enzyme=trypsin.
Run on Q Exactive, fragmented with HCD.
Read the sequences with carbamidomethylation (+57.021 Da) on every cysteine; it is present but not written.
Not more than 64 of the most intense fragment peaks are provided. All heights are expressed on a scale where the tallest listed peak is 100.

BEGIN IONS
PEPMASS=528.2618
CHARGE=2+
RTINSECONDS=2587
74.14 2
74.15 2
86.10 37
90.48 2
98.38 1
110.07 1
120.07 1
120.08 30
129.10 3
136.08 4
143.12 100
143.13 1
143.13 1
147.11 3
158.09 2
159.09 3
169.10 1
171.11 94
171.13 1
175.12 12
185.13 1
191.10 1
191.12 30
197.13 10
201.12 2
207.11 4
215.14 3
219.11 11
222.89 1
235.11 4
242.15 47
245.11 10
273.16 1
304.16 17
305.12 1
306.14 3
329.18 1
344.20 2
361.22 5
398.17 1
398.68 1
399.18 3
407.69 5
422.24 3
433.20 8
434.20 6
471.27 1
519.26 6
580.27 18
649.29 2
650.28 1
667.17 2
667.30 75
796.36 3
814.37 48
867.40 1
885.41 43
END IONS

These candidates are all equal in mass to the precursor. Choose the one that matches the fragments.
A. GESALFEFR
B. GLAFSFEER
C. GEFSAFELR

GLAFSFEER, candidate B.

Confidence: 0.99
Marked peaks:
  175.12 y1
  304.16 y2
  433.20 y3
  580.27 y4
  667.30 y5
  814.37 y6
  407.69 y6(2+)
  885.41 y7
  171.11 b2
  242.15 b3
  158.09 y1-NH3
  649.29 y5-H2O
  650.28 y5-NH3
  796.36 y6-H2O
  398.68 y6-H2O(2+)
  399.18 y6-NH3(2+)
  867.40 y7-H2O
  434.20 y7-H2O(2+)
  143.12 a2
  519.26 precursor-H2O(2+)
  185.13 int LA
  191.12 int AF-CO
  207.11 int FS-CO
  219.11 int AF
  235.11 int FS
  306.14 int AFS
  86.10 immonium L/I
  120.08 immonium F